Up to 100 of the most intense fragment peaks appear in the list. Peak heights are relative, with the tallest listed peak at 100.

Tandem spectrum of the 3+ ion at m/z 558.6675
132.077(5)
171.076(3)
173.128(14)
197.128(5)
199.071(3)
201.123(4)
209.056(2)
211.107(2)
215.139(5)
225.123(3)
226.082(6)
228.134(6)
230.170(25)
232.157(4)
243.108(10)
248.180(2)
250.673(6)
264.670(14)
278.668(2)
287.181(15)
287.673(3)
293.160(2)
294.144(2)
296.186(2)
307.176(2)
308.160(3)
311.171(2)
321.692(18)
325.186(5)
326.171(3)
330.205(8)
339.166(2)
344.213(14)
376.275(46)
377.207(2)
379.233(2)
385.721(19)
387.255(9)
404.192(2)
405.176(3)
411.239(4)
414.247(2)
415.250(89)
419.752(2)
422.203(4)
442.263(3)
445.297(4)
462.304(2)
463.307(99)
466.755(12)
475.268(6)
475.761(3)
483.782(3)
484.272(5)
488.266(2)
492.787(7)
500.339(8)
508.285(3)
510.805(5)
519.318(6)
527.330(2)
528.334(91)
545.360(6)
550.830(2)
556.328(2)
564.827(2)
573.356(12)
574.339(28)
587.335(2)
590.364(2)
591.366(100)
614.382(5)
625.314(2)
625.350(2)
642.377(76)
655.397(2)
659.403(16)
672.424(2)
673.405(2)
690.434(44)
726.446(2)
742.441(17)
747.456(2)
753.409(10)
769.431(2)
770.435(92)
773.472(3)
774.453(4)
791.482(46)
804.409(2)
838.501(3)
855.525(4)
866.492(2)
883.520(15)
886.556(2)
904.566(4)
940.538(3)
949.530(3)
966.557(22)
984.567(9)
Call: [+229.1629]-NALNQLTVQSK[+229.1629]
Conf.: high
Modifications: a TMT 6/10/11-plex tag on the N-terminus and a TMT 6/10/11-plex tag on K11
Formula: C67[13C]8H130N18[15N]2O22
Monoisotopic mass: 1672.9878 Da
Mass error: -4.2 ppm
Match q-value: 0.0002
Protein match: Alpha-mannosidase (LManII, Q8IPB7)
Protein positions: 458-468
Protein's organism: Drosophila melanogaster
Observed mass: 1672.981 Da
Interpreted peaks:
m/z 173.128: TV-CO internal
m/z 197.128: LT-H2O internal
m/z 201.123: TV internal
m/z 215.139: LT internal
m/z 228.134: LN internal
m/z 230.170: cleaved tag
m/z 232.157: y2^2
m/z 243.108: NQ internal
m/z 287.181: y3-H2O^2
m/z 287.673: y3-NH3^2
m/z 296.186: y3^2
m/z 344.213: b1
m/z 376.275: y1
m/z 387.255: a2
m/z 415.250: b2
m/z 442.263: QLTV internal
m/z 445.297: y2-H2O
m/z 463.307: y2
m/z 500.339: a3
m/z 528.334: b3
m/z 564.827: y8-H2O^2
m/z 573.356: y3-H2O
m/z 574.339: y3-NH3
m/z 591.366: y3
m/z 614.382: a4
m/z 625.350: b4-NH3
m/z 642.377: b4
m/z 672.424: y4-H2O
m/z 673.405: y4-NH3
m/z 690.434: y4
m/z 742.441: a5
m/z 753.409: b5-NH3
m/z 770.435: b5
m/z 773.472: y5-H2O
m/z 774.453: y5-NH3
m/z 791.482: y5
m/z 855.525: a6
m/z 866.492: b6-NH3
m/z 883.520: b6
m/z 886.556: y6-H2O
m/z 904.566: y6
m/z 966.557: b7-H2O
m/z 984.567: b7

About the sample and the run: The sample under study is from Drosophila melanogaster. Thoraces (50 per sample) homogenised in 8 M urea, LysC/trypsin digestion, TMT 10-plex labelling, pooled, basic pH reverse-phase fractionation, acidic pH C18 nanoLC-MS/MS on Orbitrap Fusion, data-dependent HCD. Proteolysis was carried out with trypsin. Instrument: Orbitrap Fusion; fragmentation: HCD.